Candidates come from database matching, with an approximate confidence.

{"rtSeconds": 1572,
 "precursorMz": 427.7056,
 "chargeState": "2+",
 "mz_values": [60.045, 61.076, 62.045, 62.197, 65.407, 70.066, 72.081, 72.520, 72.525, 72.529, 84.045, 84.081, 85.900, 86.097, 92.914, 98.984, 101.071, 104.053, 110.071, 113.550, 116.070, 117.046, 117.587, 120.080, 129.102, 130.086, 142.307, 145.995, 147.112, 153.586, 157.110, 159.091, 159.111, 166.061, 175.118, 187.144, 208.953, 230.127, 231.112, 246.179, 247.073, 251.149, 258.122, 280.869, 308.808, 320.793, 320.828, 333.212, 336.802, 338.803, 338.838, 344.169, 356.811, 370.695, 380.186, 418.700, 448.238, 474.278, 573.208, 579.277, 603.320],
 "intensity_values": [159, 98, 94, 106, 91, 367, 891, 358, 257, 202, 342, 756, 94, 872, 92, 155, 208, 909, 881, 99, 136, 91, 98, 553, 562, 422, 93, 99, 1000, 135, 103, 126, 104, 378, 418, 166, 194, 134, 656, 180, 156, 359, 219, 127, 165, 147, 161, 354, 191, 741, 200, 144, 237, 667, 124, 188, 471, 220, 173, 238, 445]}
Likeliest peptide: QFMDSVK
Certainty: 99%
Formula: C37H59N9O12S
Error: -4.4 ppm
Explained intensity: 40%
Protein: GTP pyrophosphokinase (relA, A0A0K2GGB9)
Protein's organism: Nitrospira moscoviensis
Precursor neutral mass: 853.397 Da
Residues whose order the peaks leave open: Q1-F2
Labelled peaks: 147.112 is y1, 104.053 is imm M, 72.081 is imm V, 84.081 is imm K-NH3, 129.102 is y1-H2O, 120.080 is imm F, 448.238 is y4, 130.086 is y1-NH3, 333.212 is y3, 84.045 is imm Q-NH3, 579.277 is y5, 258.122 is b2-H2O, 101.071 is a1, 418.700 is precursor-H2O++, 246.179 is y2, 60.045 is imm S

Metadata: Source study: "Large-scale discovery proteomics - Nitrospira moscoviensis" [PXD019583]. Sample: Nitrospira moscoviensis. Sample conditions: run type: fraction series; strain: M-1; genome: NZ_CP011801.1; material: cells; medium: NOB mineral salts medium with nitrite; setting: membrane bioreactor, steady state; extract: soluble protein fraction, high pH reversed-phase fractionated; fraction: high pH fraction 8. Digestion of the proteins employed trypsin. The mass spectrometer was Q Exactive.